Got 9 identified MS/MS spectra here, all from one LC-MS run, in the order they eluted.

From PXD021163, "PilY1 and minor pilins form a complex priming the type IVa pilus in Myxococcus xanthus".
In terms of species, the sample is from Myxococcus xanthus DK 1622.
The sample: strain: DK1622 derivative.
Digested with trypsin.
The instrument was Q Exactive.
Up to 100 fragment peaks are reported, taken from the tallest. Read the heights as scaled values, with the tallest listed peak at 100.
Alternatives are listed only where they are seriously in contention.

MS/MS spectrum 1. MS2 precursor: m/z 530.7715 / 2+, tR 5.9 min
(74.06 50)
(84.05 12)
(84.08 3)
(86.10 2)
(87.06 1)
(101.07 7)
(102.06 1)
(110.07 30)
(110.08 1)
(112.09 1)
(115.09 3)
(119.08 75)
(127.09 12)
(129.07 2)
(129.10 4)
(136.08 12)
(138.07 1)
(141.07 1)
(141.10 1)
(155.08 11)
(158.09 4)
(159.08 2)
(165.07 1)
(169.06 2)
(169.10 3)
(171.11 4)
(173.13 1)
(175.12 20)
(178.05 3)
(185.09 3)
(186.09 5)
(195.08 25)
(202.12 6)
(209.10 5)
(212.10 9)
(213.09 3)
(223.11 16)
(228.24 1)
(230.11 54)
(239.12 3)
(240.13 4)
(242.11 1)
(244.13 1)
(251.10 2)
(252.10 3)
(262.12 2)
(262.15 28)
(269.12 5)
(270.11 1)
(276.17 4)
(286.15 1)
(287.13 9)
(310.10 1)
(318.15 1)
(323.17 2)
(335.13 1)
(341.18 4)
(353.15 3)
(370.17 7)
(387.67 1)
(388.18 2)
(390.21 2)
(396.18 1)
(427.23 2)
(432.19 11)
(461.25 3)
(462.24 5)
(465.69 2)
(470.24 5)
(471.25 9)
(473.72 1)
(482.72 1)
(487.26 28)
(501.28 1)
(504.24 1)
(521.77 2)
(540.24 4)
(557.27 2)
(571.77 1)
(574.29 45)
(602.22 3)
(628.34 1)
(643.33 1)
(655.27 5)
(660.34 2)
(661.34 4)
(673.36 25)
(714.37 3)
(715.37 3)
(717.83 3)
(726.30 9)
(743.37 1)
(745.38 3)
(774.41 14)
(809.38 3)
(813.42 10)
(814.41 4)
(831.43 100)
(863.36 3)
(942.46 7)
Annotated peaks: {"175.12": "y1 +R", "390.21": "y4 +SGA", "487.26": "y5 +P", "244.13": "y5++", "673.36": "y7 +VS", "774.41": "y8 +T", "831.43": "y9 +G", "230.11": "b2 +TQ", "287.13": "b3 +G", "388.18": "b4 +T", "158.09": "y1-NH3", "286.15": "y3-NH3", "470.24": "y5-NH3", "813.42": "y9-H2O", "814.41": "y9-NH3", "942.46": "y10-NH3", "471.25": "y10-H2O++", "212.10": "b2-H2O", "213.09": "b2-NH3", "269.12": "b3-H2O", "270.11": "b3-NH3", "370.17": "b4-H2O", "74.06": "a1", "202.12": "a2", "521.77": "precursor-H2O++", "129.07": "int GA", "141.07": "int GT-H2O", "159.08": "int GT", "185.09": "int SP", "186.09": "int QG", "242.11": "int PSG", "84.05": "imm(Q-NH3)", "101.07": "imm(Q)", "112.09": "imm(R-NH3)"}
First choice: TQGTVSPSGAR
Reliability: 99%
Alternatives: none
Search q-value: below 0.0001; Organism: Myxococcus xanthus; Neutral mass: 1059.528 Da

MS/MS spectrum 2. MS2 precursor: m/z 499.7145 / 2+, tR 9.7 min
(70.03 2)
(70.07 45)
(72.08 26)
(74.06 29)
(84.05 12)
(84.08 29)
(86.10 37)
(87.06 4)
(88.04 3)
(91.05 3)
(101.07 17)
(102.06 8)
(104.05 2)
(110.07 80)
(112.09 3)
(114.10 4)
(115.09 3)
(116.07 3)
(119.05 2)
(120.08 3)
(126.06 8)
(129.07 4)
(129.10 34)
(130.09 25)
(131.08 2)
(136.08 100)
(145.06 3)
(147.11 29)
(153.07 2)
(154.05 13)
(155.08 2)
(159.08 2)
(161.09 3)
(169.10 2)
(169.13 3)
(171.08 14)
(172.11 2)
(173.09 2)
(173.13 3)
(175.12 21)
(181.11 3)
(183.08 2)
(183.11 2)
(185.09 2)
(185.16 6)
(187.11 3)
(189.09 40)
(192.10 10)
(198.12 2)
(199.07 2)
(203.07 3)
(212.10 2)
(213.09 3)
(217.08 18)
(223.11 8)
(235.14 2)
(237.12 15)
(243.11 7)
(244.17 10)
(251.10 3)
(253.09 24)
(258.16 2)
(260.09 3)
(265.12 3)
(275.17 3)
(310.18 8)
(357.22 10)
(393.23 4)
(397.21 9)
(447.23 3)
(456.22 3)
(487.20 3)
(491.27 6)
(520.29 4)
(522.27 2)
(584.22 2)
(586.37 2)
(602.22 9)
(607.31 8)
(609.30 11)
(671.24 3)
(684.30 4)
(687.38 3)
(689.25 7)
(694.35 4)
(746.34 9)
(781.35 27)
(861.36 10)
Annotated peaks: {"147.11": "y1 +K", "310.18": "y2 +Y", "397.21": "y3 +S", "746.34": "y6 +SFD", "861.36": "y7 +D", "253.09": "b2 +HD", "487.20": "b4 +SF", "602.22": "b5 +D", "689.25": "b6 +S", "129.10": "y1-H2O", "130.09": "y1-NH3", "584.22": "b5-H2O", "671.24": "b6-H2O", "84.08": "imm(K-NH3)", "88.04": "imm(D)", "110.07": "imm(H)", "120.08": "imm(F)", "136.08": "imm(Y)"}
First choice: HDSFDSYK
Reliability: 99%
Alternatives: none
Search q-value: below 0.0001; Organism: Myxococcus xanthus; Neutral mass: 997.414 Da

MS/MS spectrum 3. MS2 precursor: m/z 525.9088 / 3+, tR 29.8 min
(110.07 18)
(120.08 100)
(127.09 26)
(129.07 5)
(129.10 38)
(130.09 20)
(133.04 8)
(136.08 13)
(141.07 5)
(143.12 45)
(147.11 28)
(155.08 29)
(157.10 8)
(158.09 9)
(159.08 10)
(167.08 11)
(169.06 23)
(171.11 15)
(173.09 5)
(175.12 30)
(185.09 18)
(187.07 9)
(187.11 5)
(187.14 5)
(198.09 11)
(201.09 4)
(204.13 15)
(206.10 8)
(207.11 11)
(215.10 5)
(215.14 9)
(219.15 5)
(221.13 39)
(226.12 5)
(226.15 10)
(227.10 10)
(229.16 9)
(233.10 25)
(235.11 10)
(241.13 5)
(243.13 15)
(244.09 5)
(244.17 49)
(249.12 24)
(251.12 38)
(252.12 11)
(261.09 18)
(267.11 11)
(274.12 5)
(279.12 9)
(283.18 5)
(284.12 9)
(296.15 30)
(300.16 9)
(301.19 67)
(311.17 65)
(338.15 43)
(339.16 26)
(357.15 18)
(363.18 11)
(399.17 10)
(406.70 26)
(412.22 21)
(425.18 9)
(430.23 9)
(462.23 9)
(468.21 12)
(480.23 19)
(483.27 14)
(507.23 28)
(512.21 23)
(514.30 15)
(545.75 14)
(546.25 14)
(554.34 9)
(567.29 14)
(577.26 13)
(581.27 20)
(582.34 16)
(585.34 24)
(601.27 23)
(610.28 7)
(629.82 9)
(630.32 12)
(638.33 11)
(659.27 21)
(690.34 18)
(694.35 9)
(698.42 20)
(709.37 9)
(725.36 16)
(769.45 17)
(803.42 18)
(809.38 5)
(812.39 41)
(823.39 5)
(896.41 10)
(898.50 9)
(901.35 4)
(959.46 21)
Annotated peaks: {"147.11": "y1 +K", "204.13": "y2 +G", "301.19": "y3 +P", "430.23": "y4 +E", "567.29": "y5 +H", "638.33": "y6 +A", "725.36": "y7 +S", "363.18": "y7++", "812.39": "y8 +S", "406.70": "y8++", "959.46": "y9 +F", "480.23": "y9++", "545.75": "y10++ +M", "610.28": "y11++ +E", "187.07": "b2 +EG", "244.09": "b3 +G", "129.10": "y1-H2O", "130.09": "y1-NH3", "187.11": "y2-NH3", "283.18": "y3-H2O", "412.22": "y4-H2O", "601.27": "y11-H2O++", "169.06": "b2-H2O", "468.21": "b5-H2O", "159.08": "a2", "284.12": "int EPG", "300.16": "int GLE", "425.18": "int SAHE", "110.07": "imm(H)", "120.08": "imm(F)", "546.25": "y10++ 13C"}
First choice: EGGLEMFSSAHEPGK
Reliability: 99%
Alternatives: none
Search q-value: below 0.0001; Organism: Myxococcus xanthus; Neutral mass: 1574.705 Da

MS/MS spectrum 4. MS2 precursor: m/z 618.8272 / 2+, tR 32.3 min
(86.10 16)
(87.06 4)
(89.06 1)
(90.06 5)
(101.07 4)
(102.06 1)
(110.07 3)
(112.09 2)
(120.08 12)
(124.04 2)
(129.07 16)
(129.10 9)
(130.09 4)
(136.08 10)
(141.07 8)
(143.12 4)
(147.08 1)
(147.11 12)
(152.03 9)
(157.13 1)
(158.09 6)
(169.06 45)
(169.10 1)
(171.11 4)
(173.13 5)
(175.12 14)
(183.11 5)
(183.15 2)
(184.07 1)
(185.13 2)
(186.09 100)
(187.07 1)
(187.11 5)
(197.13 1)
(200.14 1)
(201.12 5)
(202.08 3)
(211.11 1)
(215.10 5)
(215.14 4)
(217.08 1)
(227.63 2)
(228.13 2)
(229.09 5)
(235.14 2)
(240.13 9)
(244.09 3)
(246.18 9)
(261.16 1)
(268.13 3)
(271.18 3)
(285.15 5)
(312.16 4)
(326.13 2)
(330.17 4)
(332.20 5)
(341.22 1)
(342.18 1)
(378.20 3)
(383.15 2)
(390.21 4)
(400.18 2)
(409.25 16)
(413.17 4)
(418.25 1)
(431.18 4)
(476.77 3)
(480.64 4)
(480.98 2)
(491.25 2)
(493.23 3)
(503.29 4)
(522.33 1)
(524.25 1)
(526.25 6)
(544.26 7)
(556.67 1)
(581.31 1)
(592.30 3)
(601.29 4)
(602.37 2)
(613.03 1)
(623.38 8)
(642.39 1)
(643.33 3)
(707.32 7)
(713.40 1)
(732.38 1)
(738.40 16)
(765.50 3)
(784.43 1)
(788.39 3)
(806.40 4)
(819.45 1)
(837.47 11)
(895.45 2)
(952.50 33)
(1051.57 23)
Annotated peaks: {"147.11": "y1 +K", "246.18": "y2 +V", "409.25": "y3 +Y", "522.33": "y4 +L", "623.38": "y5 +T", "738.40": "y6 +D", "837.47": "y7 +V", "952.50": "y8 +D", "1051.57": "y9 +V", "186.09": "b2 +GQ", "285.15": "b3 +V", "400.18": "b4 +D", "129.10": "y1-H2O", "130.09": "y1-NH3", "581.31": "y10-H2O++", "169.06": "b2-NH3", "268.13": "b3-NH3", "383.15": "b4-NH3", "158.09": "a2", "187.11": "int VD-CO", "197.13": "int TL-H2O", "200.14": "int QV-CO", "215.10": "int VD", "215.14": "int TL", "217.08": "int DT", "228.13": "int QV", "312.16": "int DTL-H2O", "330.17": "int DTL", "378.20": "int TLY", "431.18": "int DVDT", "493.23": "int DTLY", "86.10": "imm(L/I)", "101.07": "imm(Q)", "136.08": "imm(Y)"}
First choice: GQVDVDTLYVK
Reliability: 99%
Alternatives: none
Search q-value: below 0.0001; Organism: Myxococcus xanthus; Neutral mass: 1235.640 Da

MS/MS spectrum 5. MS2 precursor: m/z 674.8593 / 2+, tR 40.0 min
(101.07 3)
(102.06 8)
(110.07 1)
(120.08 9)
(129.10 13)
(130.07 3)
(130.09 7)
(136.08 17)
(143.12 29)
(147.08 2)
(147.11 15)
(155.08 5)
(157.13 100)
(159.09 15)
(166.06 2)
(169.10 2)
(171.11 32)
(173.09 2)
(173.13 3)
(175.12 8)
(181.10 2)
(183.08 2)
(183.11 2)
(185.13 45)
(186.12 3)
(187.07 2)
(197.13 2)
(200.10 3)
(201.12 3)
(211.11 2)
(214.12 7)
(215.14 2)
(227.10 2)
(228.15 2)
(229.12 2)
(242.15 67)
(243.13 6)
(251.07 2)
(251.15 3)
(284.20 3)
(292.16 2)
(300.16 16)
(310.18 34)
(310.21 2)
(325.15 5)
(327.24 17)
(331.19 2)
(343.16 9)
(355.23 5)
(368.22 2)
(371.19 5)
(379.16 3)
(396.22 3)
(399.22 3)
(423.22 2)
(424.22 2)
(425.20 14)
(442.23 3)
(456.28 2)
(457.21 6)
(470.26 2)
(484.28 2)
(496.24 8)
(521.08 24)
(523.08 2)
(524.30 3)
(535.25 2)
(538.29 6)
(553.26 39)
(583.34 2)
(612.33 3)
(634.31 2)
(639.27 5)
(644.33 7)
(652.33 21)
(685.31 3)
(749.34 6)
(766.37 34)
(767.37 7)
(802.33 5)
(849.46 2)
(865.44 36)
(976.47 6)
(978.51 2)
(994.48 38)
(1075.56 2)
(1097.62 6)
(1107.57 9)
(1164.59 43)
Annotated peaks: {"147.11": "y1 +K", "310.18": "y2 +Y", "425.20": "y3 +D", "496.24": "y4 +A", "553.26": "y5 +G", "652.33": "y6 +V", "766.37": "y7 +N", "865.44": "y8 +V", "994.48": "y9 +E", "1107.57": "y10 +L", "1164.59": "y11 +G", "185.13": "b2 +AL", "242.15": "b3 +G", "355.23": "b4 +L", "484.28": "b5 +E", "583.34": "b6 +V", "129.10": "y1-H2O", "130.09": "y1-NH3", "292.16": "y2-H2O", "535.25": "y5-H2O", "424.22": "y8-H2O++", "976.47": "y9-H2O", "157.13": "a2", "327.24": "a4", "456.28": "a5", "143.12": "int LG-CO", "171.11": "int LG", "186.12": "int VN-CO", "187.07": "int AD", "201.12": "int EV-CO", "211.11": "int EV-H2O", "214.12": "int VN", "215.14": "int LE-CO", "229.12": "int EV", "243.13": "int LE", "284.20": "int LGL", "300.16": "int GLE", "325.15": "int EVN-H2O", "343.16": "int EVN", "399.22": "int GLEV", "442.23": "int EVNV", "102.06": "imm(E)", "136.08": "imm(Y)"}
First choice: ALGLEVNVGADYK
Reliability: 99%
Alternatives: none
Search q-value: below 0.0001; Organism: Myxococcus xanthus; Neutral mass: 1347.704 Da

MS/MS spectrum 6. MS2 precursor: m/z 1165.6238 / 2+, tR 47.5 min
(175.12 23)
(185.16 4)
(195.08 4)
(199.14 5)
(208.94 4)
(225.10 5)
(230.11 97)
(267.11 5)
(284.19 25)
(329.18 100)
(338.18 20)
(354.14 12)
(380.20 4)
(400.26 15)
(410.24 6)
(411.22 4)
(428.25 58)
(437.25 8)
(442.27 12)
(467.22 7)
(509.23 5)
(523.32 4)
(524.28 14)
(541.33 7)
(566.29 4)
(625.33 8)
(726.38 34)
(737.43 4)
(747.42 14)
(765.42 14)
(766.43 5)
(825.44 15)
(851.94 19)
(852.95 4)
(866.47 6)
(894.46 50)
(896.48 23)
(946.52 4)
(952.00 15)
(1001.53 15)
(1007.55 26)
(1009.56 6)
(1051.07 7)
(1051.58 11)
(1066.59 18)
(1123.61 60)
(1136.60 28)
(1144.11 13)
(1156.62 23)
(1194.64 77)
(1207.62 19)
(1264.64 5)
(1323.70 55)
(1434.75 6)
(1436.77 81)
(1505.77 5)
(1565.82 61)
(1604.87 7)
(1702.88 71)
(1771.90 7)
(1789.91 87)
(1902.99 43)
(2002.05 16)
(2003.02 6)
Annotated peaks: {"175.12": "y1 +R", "338.18": "y2 +Y", "437.25": "y3 +V", "524.28": "y4 +S", "625.33": "y5 +T", "726.38": "y6 +T", "825.44": "y7 +V", "896.48": "y8 +A", "1009.56": "y9 +L", "1066.59": "y10 +G", "1123.61": "y11 +G", "1194.64": "y12 +A", "1323.70": "y13 +E", "1436.77": "y14 +L", "1565.82": "y15 +E", "1702.88": "y16 +H", "851.94": "y16++", "1789.91": "y17 +S", "1902.99": "y18 +L", "952.00": "y18++", "2002.05": "y19 +V", "1001.53": "y19++", "1051.07": "y20++ +V", "230.11": "b2 +TQ", "329.18": "b3 +V", "428.25": "b4 +V", "541.33": "b5 +L", "765.42": "b7 +SH", "894.46": "b8 +E", "1007.55": "b9 +L", "1136.60": "b10 +E", "1207.62": "b11 +A", "1264.64": "b12 +G", "1434.75": "b14 +GL", "1604.87": "b16 +AV", "1771.90": "y17-H2O", "410.24": "b4-H2O", "411.22": "b4-NH3", "523.32": "b5-H2O", "747.42": "b7-H2O", "400.26": "a4", "737.43": "a7", "866.47": "a8", "1156.62": "precursor-H2O++", "199.14": "int VV", "225.10": "int SH", "267.11": "int HE", "354.14": "int SHE", "467.22": "int LSHE", "509.23": "int HELE", "1051.58": "y20++ 13C"}
First choice: TQVVLSHELEAGGLAVTTSVYR
Reliability: 99%
Alternatives: none
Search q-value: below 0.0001; Organism: Myxococcus xanthus; Neutral mass: 2329.233 Da

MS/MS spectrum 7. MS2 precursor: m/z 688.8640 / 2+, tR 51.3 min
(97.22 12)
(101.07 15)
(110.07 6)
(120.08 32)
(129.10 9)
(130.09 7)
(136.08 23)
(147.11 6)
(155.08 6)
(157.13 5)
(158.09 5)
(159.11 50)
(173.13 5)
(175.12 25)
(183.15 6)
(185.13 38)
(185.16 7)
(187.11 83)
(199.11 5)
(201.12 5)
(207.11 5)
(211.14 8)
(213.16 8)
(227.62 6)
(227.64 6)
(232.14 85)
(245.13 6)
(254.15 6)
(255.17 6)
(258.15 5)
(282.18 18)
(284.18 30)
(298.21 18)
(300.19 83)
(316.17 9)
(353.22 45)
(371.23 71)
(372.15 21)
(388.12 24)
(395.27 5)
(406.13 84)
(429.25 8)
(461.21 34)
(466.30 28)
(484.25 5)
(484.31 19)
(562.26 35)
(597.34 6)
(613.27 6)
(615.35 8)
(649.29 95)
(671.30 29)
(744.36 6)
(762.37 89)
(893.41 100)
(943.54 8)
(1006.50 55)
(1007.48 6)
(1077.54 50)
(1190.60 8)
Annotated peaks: {"175.12": "y1 +R", "232.14": "y2 +G", "461.21": "y5 +GGD", "562.26": "y6 +T", "649.29": "y7 +S", "762.37": "y8 +L", "893.41": "y9 +M", "1006.50": "y10 +L", "1077.54": "y11 +A", "187.11": "b2 +SV", "300.19": "b3 +I", "371.23": "b4 +A", "484.31": "b5 +L", "615.35": "b6 +M", "158.09": "y1-NH3", "744.36": "y8-H2O", "282.18": "b3-H2O", "353.22": "b4-H2O", "466.30": "b5-H2O", "597.34": "b6-H2O", "159.11": "a2", "157.13": "int IA-CO", "173.13": "int LS-CO", "185.13": "int IA", "185.16": "int VI-CO", "201.12": "int LS", "213.16": "int VI", "245.13": "int LM", "298.21": "int IAL", "316.17": "int ALM", "429.25": "int IALM"}
First choice: SVIALMLSTGGDGR
Reliability: 99%
Alternatives: none
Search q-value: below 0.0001; Organism: Myxococcus xanthus; Neutral mass: 1375.713 Da

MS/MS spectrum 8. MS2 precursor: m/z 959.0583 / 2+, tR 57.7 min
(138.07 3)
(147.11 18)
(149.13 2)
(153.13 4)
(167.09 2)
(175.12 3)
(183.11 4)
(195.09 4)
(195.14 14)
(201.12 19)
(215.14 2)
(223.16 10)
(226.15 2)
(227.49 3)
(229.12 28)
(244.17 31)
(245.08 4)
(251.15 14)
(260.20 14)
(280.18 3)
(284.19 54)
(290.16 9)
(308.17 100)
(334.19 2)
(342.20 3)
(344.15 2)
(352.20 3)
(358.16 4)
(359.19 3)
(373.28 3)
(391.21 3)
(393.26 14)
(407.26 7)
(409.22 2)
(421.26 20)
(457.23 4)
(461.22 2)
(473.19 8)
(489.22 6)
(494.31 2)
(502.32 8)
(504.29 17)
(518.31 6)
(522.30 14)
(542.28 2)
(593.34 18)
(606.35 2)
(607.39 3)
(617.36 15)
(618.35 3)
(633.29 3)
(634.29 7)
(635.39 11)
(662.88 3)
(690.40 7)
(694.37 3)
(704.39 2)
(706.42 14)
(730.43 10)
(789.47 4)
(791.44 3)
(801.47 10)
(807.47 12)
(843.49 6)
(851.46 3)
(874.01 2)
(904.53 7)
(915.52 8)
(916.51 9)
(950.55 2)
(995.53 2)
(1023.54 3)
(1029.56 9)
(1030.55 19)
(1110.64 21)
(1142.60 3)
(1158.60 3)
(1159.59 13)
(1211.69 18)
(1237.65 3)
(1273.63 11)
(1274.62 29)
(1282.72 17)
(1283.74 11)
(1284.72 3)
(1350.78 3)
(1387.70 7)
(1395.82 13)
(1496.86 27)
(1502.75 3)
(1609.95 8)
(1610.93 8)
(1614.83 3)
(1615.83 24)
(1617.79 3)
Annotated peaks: {"147.11": "y1 +K", "260.20": "y2 +L", "407.26": "y3 +F", "593.34": "y4 +W", "843.49": "y6 +HI", "1110.64": "y9 +PVA", "1282.72": "y11 +AT", "1395.82": "y12 +L", "1496.86": "y13 +T", "1609.95": "y14 +I", "874.01": "y15++ +H", "308.17": "b3 +LGH", "421.26": "b4 +I", "522.30": "b5 +T", "635.39": "b6 +L", "706.42": "b7 +A", "807.47": "b8 +T", "904.53": "b9 +P", "1211.69": "b12 +VAH", "606.35": "b12++", "662.88": "b13++ +I", "290.16": "b3-H2O", "504.29": "b5-H2O", "789.47": "b8-H2O", "280.18": "a3", "393.26": "a4", "494.31": "a5", "607.39": "a6", "950.55": "precursor-NH3++", "167.09": "int GH-CO", "195.09": "int GH", "215.14": "int IT", "223.16": "int HI-CO", "251.15": "int HI", "334.19": "int HIT-H2O", "352.20": "int HIT", "409.22": "int GHIT", "518.31": "int PVAHI", "704.39": "int PVAHIW"}
First choice: LGHITLATPVAHIWFLK
Reliability: 99%
Alternatives: none
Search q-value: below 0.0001; Organism: Myxococcus xanthus; Neutral mass: 1916.102 Da

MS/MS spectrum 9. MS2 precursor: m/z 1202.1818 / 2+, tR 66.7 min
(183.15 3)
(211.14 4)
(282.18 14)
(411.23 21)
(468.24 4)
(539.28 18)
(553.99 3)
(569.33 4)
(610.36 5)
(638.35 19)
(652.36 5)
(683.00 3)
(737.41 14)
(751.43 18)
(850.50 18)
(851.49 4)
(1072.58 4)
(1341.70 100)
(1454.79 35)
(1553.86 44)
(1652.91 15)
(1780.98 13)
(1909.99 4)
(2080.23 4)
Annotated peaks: {"1341.70": "y12", "1454.79": "y13 +L", "1553.86": "y14 +V", "1780.98": "y17 +GAV", "751.43": "b8", "850.50": "b9 +V", "183.15": "int PL-CO", "211.14": "int PL", "282.18": "int PLA", "411.23": "int PLAE", "468.24": "int PLAEG", "539.28": "int PLAEGA"}
First choice: LVPLAEGAVVLPGDEVEVQLSLR
Reliability: 90%
Alternatives: none
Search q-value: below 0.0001; Organism: Myxococcus xanthus; Neutral mass: 2402.349 Da